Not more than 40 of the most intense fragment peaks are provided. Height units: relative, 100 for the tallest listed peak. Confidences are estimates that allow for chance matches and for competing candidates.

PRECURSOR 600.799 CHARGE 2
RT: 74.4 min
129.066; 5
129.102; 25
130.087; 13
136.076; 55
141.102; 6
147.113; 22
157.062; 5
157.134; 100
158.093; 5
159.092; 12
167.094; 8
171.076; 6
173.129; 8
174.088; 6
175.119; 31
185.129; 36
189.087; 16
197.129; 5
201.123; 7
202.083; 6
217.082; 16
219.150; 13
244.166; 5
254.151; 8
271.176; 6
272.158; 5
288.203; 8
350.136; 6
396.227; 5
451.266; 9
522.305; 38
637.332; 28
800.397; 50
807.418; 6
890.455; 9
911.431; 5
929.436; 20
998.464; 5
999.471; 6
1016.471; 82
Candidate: ALSEYDAYLR
ID confidence: 99%
Modified residues: none; Bond coverage: 8 of 9; From protein: Uncharacterized protein (A0A8R2ANR9)
Fragment matches:
imm. Y: 136.08
a2: 157.13
y1-NH3: 158.09
internal-LS-CO: 173.13
y1: 175.12
b2: 185.13
internal-SE-CO: 189.09
internal-LS: 201.12
internal-SE: 217.08
a3: 244.17
b3-H2O: 254.15
y2-NH3: 271.18
b3: 272.16
y2: 288.20
internal-YDA: 350.14
y3: 451.27
y4: 522.31
y5: 637.33
y6: 800.40
y7-H2O: 911.43
y7: 929.44
y8-H2O: 998.46
y8: 1016.47

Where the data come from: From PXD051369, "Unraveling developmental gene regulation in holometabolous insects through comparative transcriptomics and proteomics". Organism of origin: Bombyx mori. Recorded for this sample: material: whole animal; time: egg, freshly laid (white); stage: egg. Digestion enzyme: trypsin. Fragmentation was carried out by HCD, with Orbitrap Exploris 480 as the instrument.